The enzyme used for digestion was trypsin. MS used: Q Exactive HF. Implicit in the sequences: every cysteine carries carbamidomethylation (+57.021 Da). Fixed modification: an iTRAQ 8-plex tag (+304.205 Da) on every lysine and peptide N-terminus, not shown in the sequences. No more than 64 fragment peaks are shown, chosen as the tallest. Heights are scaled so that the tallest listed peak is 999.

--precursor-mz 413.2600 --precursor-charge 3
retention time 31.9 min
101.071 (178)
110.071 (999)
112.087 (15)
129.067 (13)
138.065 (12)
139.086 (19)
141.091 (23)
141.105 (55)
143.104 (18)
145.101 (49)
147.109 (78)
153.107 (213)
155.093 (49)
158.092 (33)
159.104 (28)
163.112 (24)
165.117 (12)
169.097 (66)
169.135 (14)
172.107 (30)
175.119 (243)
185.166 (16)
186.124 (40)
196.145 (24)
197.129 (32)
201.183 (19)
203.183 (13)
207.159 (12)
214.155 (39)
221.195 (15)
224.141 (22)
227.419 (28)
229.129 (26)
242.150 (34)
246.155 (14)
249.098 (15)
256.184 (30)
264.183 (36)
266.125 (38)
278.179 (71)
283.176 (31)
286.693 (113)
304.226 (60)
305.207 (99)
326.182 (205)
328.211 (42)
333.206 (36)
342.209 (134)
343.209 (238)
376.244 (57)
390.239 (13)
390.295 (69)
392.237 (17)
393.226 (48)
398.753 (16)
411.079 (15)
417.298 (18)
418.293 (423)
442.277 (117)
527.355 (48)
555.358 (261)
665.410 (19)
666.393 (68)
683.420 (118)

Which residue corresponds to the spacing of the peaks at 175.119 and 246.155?
Between the peaks lies a gap of 71.036, matching alanine (A), for which the residue mass is 71.037.

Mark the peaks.
y1 = 175.119 | y2 = 246.155 | y3 = 343.209 | y3^2 = 172.107 | y4 = 442.277 | b1 = 418.293 | b2 = 555.358 | b2^2 = 278.179 | b3 = 683.420 | b3^2 = 342.209 | b4^2 = 398.753 | y1-17 = 158.092 | y2-17 = 229.129 | y3-17 = 326.182 | b3-18 = 665.410 | b3-17 = 666.393 | b3-18^2 = 333.206 | b4-17^2 = 390.239 | a1 = 390.295 | a2 = 527.355 | int PA = 169.097 | int VP-28 = 169.135 | int VP = 197.129 | int QL-28 = 214.155 | int QL = 242.150 | int HQ = 266.125 | Q immonium = 101.071 | H immonium = 110.071 | R-17 immonium = 112.087

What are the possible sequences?
LHQLVPAR
Match probability: 99%
Competing matches: n/a